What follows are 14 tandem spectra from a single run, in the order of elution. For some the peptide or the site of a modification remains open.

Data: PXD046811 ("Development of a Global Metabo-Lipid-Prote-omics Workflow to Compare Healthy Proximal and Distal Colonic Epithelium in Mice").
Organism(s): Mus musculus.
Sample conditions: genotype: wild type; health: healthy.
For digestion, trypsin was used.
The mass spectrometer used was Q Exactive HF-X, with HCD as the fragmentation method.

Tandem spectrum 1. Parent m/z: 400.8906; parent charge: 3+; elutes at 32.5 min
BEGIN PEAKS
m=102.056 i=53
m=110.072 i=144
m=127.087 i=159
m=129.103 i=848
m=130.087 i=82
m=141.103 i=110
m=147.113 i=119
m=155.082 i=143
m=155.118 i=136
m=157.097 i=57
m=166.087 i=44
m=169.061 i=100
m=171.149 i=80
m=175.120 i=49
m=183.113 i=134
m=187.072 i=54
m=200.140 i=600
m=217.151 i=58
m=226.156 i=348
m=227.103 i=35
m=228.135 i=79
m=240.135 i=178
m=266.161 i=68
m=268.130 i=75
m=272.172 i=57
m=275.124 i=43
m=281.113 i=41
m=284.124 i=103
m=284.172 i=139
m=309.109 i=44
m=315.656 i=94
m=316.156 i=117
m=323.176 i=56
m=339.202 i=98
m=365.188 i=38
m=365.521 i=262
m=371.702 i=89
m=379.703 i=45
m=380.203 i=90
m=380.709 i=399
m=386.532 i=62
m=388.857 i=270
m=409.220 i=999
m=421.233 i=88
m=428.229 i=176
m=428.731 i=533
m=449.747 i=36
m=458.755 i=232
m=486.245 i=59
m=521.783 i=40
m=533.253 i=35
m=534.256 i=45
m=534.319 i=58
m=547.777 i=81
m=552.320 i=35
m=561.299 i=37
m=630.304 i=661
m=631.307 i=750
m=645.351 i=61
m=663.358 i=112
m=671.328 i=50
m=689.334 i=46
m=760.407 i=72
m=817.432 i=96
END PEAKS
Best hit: NIRKPC(cam)SPTK
Conf.: 45%
Next best: other (prob. 55%)
Explained peaks: 409.220 [y7²⁺], 129.103 [y1-H2O], 200.140 [a2], 428.731 [b7²⁺], 147.113 [y1], 817.432 [y7], 130.087 [y1-NH3], 228.135 [b2], 671.328 [y6-H2O], 689.334 [y6]

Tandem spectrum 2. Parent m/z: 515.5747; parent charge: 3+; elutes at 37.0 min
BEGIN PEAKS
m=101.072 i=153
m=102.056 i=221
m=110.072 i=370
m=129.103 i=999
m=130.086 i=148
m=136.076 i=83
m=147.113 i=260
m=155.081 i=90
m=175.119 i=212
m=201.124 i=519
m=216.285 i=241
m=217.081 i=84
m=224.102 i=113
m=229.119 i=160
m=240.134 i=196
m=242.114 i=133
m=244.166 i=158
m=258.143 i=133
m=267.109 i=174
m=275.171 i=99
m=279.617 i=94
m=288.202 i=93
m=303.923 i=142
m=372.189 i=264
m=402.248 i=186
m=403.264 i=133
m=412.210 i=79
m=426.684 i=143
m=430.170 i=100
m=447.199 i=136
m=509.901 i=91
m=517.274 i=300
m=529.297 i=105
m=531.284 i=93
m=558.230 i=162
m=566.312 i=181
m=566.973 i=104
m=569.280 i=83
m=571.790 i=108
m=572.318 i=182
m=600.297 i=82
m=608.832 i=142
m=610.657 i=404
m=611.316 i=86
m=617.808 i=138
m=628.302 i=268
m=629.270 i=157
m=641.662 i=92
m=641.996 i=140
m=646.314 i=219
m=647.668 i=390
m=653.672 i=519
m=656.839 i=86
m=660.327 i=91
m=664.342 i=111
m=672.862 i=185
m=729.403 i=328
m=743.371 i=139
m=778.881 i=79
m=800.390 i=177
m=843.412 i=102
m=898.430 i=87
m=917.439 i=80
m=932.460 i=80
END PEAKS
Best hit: (pyro)-QIHEHEQENELR
Conf.: 30%
Next best: other (prob. 70%)
Explained peaks: 110.072 [imm. H], 102.056 [imm. E], 175.119 [y1], 629.270 [b10²⁺], 101.072 [imm. Q], 531.284 [y4], 288.202 [y2], 660.327 [y5], 509.901 [precursor-NH3³⁺], 917.439 [y7]
Likely also present: HEYQANGPEDLNR [z=3] - 267.109 [b2], 402.248 [y3], 430.170 [b3], 517.274 [y4], 558.230 [b4], 646.314 [y5], 743.371 [y6], 800.390 [y7]

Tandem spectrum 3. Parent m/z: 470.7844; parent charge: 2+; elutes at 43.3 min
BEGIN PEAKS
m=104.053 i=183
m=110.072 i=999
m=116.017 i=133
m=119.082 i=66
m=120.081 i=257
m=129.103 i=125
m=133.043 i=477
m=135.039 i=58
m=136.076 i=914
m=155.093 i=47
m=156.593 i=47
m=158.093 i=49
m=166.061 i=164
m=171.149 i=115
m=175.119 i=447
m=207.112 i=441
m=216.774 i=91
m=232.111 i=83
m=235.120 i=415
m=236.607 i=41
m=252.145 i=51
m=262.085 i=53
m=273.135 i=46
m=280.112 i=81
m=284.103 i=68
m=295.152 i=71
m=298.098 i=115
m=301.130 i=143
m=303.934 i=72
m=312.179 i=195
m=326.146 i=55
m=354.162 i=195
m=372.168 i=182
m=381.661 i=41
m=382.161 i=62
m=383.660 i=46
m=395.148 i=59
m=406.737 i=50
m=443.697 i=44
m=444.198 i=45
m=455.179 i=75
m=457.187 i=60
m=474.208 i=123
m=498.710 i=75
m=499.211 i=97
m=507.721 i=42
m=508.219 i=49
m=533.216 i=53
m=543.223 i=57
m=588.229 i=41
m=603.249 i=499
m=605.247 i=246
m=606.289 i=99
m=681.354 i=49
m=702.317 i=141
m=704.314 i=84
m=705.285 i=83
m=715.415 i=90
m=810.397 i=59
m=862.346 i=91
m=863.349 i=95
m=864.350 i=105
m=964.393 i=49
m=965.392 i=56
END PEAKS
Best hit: unidentified

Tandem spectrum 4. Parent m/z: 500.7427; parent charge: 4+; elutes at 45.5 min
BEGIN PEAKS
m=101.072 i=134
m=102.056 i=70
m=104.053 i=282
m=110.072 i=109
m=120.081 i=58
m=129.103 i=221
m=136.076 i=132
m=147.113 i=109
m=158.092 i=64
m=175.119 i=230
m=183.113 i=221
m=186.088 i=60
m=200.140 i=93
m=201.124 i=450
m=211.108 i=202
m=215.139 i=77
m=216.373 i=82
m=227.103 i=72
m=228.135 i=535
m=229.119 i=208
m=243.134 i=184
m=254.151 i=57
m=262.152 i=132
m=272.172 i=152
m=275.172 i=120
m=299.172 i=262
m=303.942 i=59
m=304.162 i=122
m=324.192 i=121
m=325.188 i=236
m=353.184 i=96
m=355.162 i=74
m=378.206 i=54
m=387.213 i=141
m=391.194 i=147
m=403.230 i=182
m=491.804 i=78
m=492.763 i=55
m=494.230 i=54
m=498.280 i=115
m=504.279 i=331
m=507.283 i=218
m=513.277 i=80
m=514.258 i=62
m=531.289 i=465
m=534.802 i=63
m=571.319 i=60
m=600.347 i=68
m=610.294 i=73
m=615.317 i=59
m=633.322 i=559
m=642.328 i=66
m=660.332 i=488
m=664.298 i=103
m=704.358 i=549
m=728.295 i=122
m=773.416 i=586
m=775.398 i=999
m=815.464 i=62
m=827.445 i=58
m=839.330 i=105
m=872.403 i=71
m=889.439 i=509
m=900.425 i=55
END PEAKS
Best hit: KGRPMVISSGMQSM(ox)DTMK
Conf.: 50%
Next best: KGRPMVISSGMQSMDTM(ox)K (prob. 10%); other (prob. 40%)
Explained peaks, taking the likeliest candidate: 104.053 [imm. M], 129.103 [y1-H2O], 507.283 [b10²⁺], 101.072 [imm. Q], 728.295 [y6], 498.280 [b10-H2O²⁺], 147.113 [y1], 839.330 [y7-NH3], 664.298 [y6-CH4SO], 494.230 [y4]

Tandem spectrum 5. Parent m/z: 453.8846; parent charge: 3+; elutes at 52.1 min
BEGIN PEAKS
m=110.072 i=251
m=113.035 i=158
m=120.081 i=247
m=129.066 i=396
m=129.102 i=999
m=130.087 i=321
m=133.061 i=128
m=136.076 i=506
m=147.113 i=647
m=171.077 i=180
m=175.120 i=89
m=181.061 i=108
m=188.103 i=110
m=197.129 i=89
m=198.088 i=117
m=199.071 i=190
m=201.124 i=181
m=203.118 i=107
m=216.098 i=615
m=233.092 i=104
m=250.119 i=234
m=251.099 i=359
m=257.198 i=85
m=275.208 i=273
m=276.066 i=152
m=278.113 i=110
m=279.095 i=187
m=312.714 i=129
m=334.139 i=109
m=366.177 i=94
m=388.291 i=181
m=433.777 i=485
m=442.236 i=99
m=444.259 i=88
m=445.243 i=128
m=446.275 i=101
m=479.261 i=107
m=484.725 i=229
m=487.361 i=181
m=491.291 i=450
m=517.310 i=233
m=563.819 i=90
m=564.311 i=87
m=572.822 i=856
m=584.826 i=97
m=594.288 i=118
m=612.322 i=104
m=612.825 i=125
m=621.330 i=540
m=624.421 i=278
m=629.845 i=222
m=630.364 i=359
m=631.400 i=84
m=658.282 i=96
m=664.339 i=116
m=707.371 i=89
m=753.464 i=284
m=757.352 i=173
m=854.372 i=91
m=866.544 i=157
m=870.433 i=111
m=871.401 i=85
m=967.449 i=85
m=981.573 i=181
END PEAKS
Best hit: not identified

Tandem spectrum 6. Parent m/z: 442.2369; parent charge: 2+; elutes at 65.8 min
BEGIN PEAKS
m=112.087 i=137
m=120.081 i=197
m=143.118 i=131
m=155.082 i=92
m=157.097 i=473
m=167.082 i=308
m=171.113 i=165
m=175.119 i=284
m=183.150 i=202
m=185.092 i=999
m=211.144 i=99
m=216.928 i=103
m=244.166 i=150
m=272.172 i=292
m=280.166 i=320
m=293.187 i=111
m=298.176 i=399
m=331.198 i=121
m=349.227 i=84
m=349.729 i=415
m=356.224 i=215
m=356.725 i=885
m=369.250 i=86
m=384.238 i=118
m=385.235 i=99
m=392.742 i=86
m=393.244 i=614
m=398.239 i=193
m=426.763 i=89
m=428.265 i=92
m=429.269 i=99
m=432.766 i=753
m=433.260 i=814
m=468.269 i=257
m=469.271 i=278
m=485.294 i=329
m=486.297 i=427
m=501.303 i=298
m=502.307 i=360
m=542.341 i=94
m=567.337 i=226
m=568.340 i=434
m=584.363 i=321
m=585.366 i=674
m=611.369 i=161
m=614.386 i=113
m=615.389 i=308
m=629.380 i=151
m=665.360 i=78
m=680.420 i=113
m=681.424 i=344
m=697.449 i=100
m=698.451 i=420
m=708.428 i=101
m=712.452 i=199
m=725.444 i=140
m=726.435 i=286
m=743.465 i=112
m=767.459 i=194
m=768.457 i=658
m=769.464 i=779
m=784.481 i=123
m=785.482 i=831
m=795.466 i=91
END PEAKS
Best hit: unknown

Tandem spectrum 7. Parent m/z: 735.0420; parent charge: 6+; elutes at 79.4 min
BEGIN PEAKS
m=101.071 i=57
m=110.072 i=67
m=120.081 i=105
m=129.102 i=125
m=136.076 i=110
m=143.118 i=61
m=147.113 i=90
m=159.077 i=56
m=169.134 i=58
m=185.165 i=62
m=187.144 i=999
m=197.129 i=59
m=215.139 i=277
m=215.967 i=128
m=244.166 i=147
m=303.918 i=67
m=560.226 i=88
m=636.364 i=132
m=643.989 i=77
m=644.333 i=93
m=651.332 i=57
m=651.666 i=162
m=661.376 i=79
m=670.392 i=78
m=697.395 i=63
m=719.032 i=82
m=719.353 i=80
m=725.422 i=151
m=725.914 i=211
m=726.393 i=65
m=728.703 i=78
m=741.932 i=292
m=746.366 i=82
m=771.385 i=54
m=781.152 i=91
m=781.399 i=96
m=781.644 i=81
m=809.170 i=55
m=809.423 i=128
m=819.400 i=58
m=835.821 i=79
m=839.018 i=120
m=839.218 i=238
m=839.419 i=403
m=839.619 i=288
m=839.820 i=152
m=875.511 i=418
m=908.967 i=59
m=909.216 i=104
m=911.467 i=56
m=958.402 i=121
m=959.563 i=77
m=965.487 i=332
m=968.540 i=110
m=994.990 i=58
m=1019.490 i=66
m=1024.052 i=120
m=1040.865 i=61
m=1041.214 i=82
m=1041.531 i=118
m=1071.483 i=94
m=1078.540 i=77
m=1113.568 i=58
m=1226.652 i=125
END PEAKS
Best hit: TIVC(cam)YHPSVDIPYEHTKPIPQPDLLHNNEETHEQILK
Conf.: 60%
Next best: other (prob. 40%)
Explained peaks: 187.144 [y3²⁺], 965.487 [y16²⁺], 215.139 [b2], 129.102 [y1-H2O], 136.076 [imm. Y], 147.113 [y1], 560.226 [internal-VC(cam)YH], 719.032 [y18³⁺], 746.366 [y12²⁺], 643.989 [y16³⁺], 110.072 [imm. H], 1040.865 [y26³⁺], 197.129 [b2-H2O], 101.071 [imm. Q]

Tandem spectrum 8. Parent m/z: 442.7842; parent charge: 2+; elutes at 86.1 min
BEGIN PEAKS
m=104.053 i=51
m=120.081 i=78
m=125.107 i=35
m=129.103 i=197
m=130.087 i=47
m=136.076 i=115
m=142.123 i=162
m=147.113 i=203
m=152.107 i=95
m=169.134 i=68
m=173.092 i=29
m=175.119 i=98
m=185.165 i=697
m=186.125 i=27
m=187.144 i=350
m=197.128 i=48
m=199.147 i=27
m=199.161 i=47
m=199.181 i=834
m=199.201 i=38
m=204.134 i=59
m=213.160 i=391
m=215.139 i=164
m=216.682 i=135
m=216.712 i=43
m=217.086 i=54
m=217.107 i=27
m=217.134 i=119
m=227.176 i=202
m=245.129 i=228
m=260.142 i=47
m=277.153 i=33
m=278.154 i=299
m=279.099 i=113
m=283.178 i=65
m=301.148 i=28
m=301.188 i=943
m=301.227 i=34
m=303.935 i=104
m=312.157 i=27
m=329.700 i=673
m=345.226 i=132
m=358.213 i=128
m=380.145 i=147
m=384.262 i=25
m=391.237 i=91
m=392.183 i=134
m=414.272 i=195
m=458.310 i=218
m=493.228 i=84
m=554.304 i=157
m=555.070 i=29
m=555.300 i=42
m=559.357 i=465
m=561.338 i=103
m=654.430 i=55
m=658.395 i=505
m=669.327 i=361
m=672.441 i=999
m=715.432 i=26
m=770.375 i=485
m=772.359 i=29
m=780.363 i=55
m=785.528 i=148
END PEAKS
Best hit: IIPFLPGK
Conf.: 95%
Next best: none
Mods: none; Error: +0.8 ppm; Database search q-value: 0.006
Explained peaks: 301.188 [y3], 199.181 [a2], 329.700 [y6²⁺], 658.395 [y6], 147.113 [y1], 227.176 [b2], 129.103 [y1-H2O], 414.272 [y4], 358.213 [internal-IPF], 561.338 [y5], 120.081 [imm. F], 283.178 [y3-H2O], 204.134 [y2], 130.087 [y1-NH3], 186.125 [y2-H2O]
Likely also present: VLLTLGIR [z=2] - 175.119 [y1], 213.160 [b2], 345.226 [y3], 458.310 [y4], 559.357 [y5], 672.441 [y6], 785.528 [y7]

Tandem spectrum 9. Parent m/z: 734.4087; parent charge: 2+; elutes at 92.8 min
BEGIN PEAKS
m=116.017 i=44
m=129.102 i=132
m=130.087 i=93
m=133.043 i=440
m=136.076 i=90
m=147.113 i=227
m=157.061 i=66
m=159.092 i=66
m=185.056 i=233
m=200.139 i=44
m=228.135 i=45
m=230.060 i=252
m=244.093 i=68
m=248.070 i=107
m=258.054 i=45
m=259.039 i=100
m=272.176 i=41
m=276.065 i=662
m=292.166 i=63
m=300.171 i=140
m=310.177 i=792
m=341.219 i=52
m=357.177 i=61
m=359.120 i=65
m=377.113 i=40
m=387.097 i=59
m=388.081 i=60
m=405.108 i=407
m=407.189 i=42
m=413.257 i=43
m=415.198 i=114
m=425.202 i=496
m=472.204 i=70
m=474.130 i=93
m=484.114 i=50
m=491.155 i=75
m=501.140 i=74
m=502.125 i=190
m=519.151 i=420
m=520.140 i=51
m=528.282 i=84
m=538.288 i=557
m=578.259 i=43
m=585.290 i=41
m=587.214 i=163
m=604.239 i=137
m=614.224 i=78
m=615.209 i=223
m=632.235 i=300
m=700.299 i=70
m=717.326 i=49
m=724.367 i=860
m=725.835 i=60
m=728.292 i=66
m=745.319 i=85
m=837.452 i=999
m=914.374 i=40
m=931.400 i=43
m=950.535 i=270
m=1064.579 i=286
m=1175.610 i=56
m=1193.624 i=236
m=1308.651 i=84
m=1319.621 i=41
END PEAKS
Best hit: unidentified

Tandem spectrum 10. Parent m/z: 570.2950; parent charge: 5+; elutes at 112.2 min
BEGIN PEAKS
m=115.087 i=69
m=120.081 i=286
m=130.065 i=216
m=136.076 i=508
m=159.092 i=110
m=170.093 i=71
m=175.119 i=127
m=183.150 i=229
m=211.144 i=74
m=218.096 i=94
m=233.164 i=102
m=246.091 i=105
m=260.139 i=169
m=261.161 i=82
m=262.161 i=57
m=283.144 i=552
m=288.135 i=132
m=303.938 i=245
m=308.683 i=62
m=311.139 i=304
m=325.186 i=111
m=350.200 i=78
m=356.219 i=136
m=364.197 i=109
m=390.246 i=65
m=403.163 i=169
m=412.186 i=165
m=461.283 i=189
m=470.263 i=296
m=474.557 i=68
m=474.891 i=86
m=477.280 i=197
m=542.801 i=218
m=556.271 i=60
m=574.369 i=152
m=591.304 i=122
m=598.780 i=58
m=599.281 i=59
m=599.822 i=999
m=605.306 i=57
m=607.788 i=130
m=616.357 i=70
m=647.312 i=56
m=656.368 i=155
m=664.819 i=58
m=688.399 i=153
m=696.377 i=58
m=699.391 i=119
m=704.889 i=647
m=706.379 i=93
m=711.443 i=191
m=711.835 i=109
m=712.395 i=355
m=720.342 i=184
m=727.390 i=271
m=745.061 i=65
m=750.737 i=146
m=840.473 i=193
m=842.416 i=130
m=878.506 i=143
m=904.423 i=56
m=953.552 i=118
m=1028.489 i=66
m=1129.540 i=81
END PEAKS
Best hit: YFTWDPTRFPQPLNMLEHLASKR
Conf.: 99%
Next best: none
Mods: none; Error: +2.1 ppm; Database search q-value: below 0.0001; Organism: Mus musculus
Explained peaks: 599.822 [y10²⁺], 704.889 [y12²⁺], 283.144 [a2], 136.076 [imm. Y], 712.395 [y18³⁺], 311.139 [b2], 470.263 [y12³⁺], 120.081 [imm. F], 727.390 [internal-PTRFPQ], 183.150 [internal-PL-CO], 542.801 [y9²⁺], 477.280 [y8²⁺], 840.473 [y7], 461.283 [y4], 720.342 [b11²⁺], 403.163 [internal-TWD], 260.139 [internal-TW-CO], 412.186 [b3], 656.368 [y11²⁺], 574.369 [y5], 750.737 [y19³⁺], 356.219 [y6²⁺], 288.135 [internal-TW], 607.788 [b9²⁺], 175.119 [y1], 591.304 [y10-NH3²⁺], 953.552 [y8], 325.186 [internal-PLN], 159.092 [imm. W], 711.835 [b11-NH3²⁺], 246.091 [internal-NM], 218.096 [internal-NM-CO], 211.144 [internal-PL], 390.246 [y3], 599.281 [b9-H2O²⁺ M+1], 598.780 [b9-H2O²⁺], 696.377 [y12-NH3²⁺], 647.312 [b10-H2O²⁺]

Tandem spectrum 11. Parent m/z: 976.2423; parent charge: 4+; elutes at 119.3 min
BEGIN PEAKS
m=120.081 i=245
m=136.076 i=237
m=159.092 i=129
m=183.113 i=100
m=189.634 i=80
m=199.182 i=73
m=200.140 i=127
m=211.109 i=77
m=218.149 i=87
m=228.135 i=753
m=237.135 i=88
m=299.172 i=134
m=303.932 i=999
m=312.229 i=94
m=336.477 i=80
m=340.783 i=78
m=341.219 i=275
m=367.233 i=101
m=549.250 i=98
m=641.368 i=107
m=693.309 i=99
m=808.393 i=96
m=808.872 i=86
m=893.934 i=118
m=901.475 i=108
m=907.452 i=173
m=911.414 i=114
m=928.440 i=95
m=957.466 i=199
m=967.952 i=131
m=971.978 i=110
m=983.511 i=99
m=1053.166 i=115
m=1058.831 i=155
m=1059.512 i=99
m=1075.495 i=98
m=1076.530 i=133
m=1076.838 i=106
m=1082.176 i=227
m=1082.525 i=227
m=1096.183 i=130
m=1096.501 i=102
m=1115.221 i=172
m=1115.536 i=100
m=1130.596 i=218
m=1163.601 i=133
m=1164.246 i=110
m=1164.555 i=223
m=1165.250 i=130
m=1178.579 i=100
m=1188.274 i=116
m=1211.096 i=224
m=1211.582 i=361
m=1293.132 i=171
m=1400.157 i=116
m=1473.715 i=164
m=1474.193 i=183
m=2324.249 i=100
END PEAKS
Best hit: LNLAFVANLFNTYPC(cam)LHKPDNNDIDLNLLEGESK
Conf.: 90%
Next best: none
Mods: carbamidomethylation on C15; Error: +1.1 ppm; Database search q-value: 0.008; Organism: Mus musculus
Explained peaks: 228.135 [b2], 341.219 [b3], 120.081 [imm. F], 136.076 [imm. Y], 1082.176 [y28³⁺], 1211.096 [y21²⁺], 957.466 [y17²⁺], 1115.221 [y29³⁺], 1473.715 [y25²⁺], 299.172 [internal-NLA], 200.140 [a2], 1400.157 [y24²⁺], 971.978 [precursor-NH3⁴⁺], 1164.246 [y30³⁺], 641.368 [b6-NH3], 549.250 [y5], 211.109 [b2-NH3]

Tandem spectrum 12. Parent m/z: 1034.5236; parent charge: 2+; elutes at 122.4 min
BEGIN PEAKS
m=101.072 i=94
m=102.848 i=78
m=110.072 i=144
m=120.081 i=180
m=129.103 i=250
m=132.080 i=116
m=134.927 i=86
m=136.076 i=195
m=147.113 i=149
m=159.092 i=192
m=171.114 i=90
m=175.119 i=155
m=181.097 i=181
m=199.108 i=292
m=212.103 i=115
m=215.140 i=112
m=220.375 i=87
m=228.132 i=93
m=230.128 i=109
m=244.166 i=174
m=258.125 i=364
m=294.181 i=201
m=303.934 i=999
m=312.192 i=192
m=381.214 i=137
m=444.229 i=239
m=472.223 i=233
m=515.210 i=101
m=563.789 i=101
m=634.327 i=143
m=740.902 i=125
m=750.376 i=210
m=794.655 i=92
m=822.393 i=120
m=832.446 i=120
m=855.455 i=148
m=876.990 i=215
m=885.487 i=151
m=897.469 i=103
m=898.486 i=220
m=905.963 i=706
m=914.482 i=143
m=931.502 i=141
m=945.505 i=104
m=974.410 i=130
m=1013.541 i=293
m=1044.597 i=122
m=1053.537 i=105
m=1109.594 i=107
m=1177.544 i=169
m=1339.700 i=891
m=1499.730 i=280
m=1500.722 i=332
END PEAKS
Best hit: AWPTLC(cam)PTQVTSWFFVK
Conf.: 90%
Next best: none
Mods: carbamidomethylation on C6; Error: +1.9 ppm; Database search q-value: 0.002; Organism: Mus musculus
Explained peaks: 1339.700 [y11], 905.963 [y15²⁺], 258.125 [b2], 1500.722 [y12 M+1], 1013.541 [y8], 1499.730 [y12], 129.103 [y1-H2O], 472.223 [internal-PTLC(cam)], 750.376 [y12²⁺], 294.181 [internal-PTL-H2O], 159.092 [imm. W], 312.192 [internal-PTL], 120.081 [imm. F], 147.113 [y1], 914.482 [y7], 230.128 [a2], 101.072 [imm. Q]

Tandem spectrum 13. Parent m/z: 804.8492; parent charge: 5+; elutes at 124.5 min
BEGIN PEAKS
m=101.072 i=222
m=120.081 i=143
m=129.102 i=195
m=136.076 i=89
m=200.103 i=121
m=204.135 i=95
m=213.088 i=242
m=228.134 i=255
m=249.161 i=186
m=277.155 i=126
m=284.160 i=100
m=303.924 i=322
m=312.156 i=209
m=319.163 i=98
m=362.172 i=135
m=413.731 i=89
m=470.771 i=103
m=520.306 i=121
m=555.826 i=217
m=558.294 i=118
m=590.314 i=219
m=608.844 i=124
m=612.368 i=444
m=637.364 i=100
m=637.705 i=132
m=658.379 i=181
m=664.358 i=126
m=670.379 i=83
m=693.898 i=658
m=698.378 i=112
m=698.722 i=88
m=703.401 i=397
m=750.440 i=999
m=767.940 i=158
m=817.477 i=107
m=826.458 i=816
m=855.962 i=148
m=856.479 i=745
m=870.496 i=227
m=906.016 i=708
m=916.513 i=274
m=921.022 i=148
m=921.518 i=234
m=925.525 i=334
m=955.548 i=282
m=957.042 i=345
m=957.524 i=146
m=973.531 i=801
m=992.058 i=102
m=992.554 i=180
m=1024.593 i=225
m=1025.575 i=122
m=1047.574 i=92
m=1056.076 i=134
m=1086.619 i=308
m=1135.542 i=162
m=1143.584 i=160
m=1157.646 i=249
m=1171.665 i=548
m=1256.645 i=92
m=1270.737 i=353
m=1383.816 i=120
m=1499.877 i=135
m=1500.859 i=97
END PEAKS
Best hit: YLPGHKLPPNVVAIPDVVQAATGADILVFVVPHQFIGK
Conf.: 90%
Next best: none
Mods: none; Error: -7.6 ppm; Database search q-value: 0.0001; Organism: Mus musculus
Explained peaks: 750.440 [b14²⁺], 826.458 [y7], 856.479 [b16²⁺], 906.016 [b17²⁺], 693.898 [b13²⁺], 1171.665 [y10], 1270.737 [y11], 925.525 [y8], 955.548 [b18²⁺], 228.134 [internal-VQ], 213.088 [internal-PD], 921.518 [y17²⁺ M+1], 870.496 [y16²⁺], 1024.593 [y9], 101.072 [imm. Q], 312.156 [internal-PDV], 129.102 [y1-H2O], 249.161 [a2], 658.379 [b12²⁺], 992.554 [y19²⁺ M+1], 921.022 [y17²⁺], 120.081 [imm. F], 1499.877 [b14], 1056.076 [y20²⁺], 277.155 [b2], 608.844 [b11²⁺], 200.103 [internal-QA], 1383.816 [y12], 992.058 [y19²⁺], 637.364 [b18³⁺], 204.135 [y2], 1047.574 [y20-NH3²⁺], 413.731 [y7²⁺], 136.076 [imm. Y]
Likely also present: AKEGISINC(cam)GLLALGNVISALGDK [z=3] - 319.163 [y3], 590.314 [y6], 703.401 [y7], 916.513 [y9], 973.531 [y10], 1086.619 [y11], 1143.584 [b11], 1157.646 [y12]

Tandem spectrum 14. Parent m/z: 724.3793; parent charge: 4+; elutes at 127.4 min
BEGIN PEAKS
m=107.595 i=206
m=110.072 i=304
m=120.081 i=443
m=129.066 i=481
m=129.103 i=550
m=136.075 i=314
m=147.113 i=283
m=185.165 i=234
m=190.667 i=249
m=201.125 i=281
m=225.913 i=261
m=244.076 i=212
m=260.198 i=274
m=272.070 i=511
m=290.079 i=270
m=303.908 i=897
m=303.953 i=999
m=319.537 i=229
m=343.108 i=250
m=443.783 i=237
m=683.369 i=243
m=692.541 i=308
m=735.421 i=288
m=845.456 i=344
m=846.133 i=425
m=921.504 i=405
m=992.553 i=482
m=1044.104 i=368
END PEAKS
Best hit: not identified